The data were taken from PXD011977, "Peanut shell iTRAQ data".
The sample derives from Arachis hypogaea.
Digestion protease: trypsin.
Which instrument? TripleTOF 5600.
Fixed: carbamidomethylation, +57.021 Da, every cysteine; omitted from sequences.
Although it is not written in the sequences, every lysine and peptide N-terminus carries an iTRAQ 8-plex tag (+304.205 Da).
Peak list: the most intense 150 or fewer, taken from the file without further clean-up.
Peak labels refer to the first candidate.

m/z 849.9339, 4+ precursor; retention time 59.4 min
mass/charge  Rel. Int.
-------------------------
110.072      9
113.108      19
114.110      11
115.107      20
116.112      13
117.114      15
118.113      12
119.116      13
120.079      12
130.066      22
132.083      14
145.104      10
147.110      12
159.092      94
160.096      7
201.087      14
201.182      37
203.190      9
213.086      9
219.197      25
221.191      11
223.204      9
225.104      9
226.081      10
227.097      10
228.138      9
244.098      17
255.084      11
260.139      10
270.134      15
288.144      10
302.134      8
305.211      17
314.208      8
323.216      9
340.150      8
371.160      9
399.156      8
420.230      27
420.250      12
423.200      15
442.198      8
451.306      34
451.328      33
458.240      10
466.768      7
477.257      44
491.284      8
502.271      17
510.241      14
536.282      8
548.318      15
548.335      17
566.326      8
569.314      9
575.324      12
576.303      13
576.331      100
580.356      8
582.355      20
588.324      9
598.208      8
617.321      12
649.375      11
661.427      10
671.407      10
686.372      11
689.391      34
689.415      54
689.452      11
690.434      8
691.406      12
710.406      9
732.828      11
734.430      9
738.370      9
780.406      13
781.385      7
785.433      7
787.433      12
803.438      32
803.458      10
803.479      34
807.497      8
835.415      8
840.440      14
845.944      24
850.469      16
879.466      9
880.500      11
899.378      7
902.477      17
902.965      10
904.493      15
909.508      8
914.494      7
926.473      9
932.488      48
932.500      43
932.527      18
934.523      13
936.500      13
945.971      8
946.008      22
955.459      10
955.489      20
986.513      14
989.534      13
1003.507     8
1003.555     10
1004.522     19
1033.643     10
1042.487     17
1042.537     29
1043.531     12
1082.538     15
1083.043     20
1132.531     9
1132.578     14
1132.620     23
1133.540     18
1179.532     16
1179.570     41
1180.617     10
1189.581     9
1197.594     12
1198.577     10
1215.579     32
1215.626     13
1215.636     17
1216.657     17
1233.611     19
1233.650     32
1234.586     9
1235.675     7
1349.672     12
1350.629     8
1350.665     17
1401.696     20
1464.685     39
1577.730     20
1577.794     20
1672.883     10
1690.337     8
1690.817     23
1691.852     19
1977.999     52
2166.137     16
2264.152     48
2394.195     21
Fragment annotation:
m/z 576.33: b3
m/z 159.09: W immonium
m/z 689.42: b4
m/z 1978.00: y15
m/z 477.26: b2
m/z 932.50: b6
m/z 1179.57: y7
m/z 1464.69: y10
m/z 845.94: y12^2
m/z 946.01: y14^2
m/z 2394.20: y18
m/z 115.11: reporter ion
m/z 1577.79: y11
m/z 1083.04: y16^2 13C
m/z 582.36: y2
m/z 1401.70: b10-H2O
m/z 113.11: reporter ion
m/z 1233.61: b9
m/z 902.48: y13^2
m/z 548.34: a3
m/z 1350.67: y9 13C
m/z 305.21: whole tag
m/z 1042.49: y6
m/z 423.20: DGLH internal
m/z 117.11: reporter ion
m/z 1082.54: y16^2
m/z 840.44: y4
m/z 986.51: b7-NH3
m/z 1132.58: b8
m/z 119.12: reporter ion
m/z 116.11: reporter ion
m/z 1215.63: b9-H2O
m/z 1197.59: y18^2
m/z 118.11: reporter ion
m/z 1349.67: y9
m/z 114.11: reporter ion
m/z 1672.88: y12-H2O
m/z 955.46: y5
m/z 803.46: b5
m/z 1003.56: b7
m/z 671.41: b4-H2O
m/z 110.07: H immonium
m/z 314.21: SLL internal
m/z 302.13: AET internal
m/z 914.49: b6-H2O
m/z 160.10: W immonium 13C
m/z 785.43: b5-H2O
Matches:
1. DGVLNEAETWSSLLLDGLHSDEEMK [secure]
Molecular formula: C133[13C]14H234N36[15N]2O51S; Bond coverage: 20 of 24; Measured neutral mass: 3395.706 Da; Order taken from the database: D1-G2, G17-L18, M24-K25